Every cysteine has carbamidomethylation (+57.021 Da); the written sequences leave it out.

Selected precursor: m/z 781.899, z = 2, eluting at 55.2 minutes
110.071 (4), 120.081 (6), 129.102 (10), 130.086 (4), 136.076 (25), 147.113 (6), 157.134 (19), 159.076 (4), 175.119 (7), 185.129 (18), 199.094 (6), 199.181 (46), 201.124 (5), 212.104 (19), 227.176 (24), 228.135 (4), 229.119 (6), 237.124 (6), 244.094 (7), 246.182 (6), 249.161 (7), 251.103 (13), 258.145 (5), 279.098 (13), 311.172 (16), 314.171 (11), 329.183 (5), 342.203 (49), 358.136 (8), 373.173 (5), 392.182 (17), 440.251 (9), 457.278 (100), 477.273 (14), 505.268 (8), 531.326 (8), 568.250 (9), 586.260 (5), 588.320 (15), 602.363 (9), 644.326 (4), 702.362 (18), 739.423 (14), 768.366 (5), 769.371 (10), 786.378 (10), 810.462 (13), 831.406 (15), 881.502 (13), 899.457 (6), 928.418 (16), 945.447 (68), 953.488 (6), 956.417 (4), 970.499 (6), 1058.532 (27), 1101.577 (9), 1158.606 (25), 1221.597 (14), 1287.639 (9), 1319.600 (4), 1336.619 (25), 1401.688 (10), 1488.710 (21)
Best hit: LLDYINENMPNVK
Assignment confidence: firm
Mods: none
Chemical formula: C69H111N17O22S
Calculated mass: 1561.7810 Da
Matched intensity: 67%
Observed mass: 1561.783 Da
Residues whose order the peaks leave open: P10-N11
Fragment matches:
110.071 4 ?
120.081 6 ?
129.102 10 y1-18
130.086 4 y1-17
136.076 25 immonium Y
147.113 6 y1
157.134 19 ?
159.076 4 ?
175.119 7 ?
185.129 18 ?
199.094 6 ?
199.181 46 a2
201.124 5 LD-28 internal
212.104 19 PN internal
227.176 24 b2
228.135 4 IN internal
229.119 6 LD internal
237.124 6 ?
244.094 7 NE internal
246.182 6 y2
249.161 7 ?
251.103 13 DY-28 internal
258.145 5 ?
279.098 13 DY internal
311.172 16 PNV internal
314.171 11 ?
329.183 5 ?
342.203 49 b3
358.136 8 NEN internal
373.173 5 ?
392.182 17 LDY internal
440.251 9 y4-17
457.278 100 y4
477.273 14 a4
505.268 8 b4
531.326 8 ?
568.250 9 ?
586.260 5 ?
588.320 15 y5
602.363 9 ?
644.326 4 ?
702.362 18 y6
739.423 14 ?
768.366 5 ?
769.371 10 ?
786.378 10 ?
810.462 13 ?
831.406 15 y7
881.502 13 ?
899.457 6 ?
928.418 16 y8-17
945.447 68 y8
953.488 6 ?
956.417 4 ?
970.499 6 ?
1058.532 27 y9
1101.577 9 ?
1158.606 25 ?
1221.597 14 y10
1287.639 9 ?
1319.600 4 y11-17
1336.619 25 y11
1401.688 10 ?
1488.710 21 ?

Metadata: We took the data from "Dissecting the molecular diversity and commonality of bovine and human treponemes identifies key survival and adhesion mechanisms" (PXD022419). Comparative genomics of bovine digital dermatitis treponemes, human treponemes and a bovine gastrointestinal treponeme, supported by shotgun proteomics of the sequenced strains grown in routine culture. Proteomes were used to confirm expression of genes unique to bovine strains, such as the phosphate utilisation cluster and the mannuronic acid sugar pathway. The digest was prepared with trypsin. Measurements were performed with Q Exactive as the instrument.